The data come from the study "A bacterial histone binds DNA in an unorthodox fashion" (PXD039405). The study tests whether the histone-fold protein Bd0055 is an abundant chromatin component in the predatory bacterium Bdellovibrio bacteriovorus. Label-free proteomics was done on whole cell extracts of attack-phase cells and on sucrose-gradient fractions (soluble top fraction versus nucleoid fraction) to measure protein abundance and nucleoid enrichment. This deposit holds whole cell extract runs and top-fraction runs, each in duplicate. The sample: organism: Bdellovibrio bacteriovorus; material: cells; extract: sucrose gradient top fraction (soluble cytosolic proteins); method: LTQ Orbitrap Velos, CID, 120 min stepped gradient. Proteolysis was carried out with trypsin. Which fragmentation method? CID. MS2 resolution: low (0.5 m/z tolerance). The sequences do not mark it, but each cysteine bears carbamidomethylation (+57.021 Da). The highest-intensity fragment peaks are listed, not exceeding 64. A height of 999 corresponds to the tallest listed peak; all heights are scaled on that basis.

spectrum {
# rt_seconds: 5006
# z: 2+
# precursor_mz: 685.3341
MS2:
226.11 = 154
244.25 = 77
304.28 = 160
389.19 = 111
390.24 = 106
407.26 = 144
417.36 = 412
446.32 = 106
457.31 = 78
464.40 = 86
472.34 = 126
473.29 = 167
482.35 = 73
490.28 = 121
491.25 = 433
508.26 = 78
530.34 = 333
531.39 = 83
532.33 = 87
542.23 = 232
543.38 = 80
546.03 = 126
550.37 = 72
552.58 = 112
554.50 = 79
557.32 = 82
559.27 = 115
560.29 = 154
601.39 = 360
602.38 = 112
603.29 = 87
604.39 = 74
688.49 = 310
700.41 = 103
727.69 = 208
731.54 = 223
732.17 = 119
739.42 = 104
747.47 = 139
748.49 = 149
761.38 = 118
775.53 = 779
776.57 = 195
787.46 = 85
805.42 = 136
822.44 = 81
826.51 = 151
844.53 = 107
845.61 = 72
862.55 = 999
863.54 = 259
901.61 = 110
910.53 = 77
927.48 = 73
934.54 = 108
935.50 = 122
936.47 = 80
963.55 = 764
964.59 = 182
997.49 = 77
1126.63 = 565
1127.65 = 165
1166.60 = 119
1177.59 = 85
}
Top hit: QDYTSSSALLER
Est. probability: 0.99
PTMs: none; Theoretical neutral mass: 1368.6521 Da; Precursor error: +1.1 ppm; Explained intensity: 63%; Backbone bonds with an ion: 9 of 11; Measured neutral mass: 1368.654 Da; Order not shown by the fragments: Q1-D2, E11-R12
Ions assigned:
226.11	b2-H2O
244.25	b2
304.28	y2
389.19	b3-H2O
407.26	b3
417.36	y3
482.35	y9^2+
490.28	b4-H2O
491.25	b4-NH3
508.26	b4
530.34	y4
531.39	y4 isotope
601.39	y5
602.38	y5 isotope
688.49	y6
775.53	y7
776.57	y7 isotope
822.44	b8-H2O
844.53	y8-H2O
862.55	y8
863.54	y8 isotope
935.50	b9-H2O
963.55	y9
964.59	y9 isotope
1126.63	y10
1127.65	y10 isotope
1177.59	b11-H2O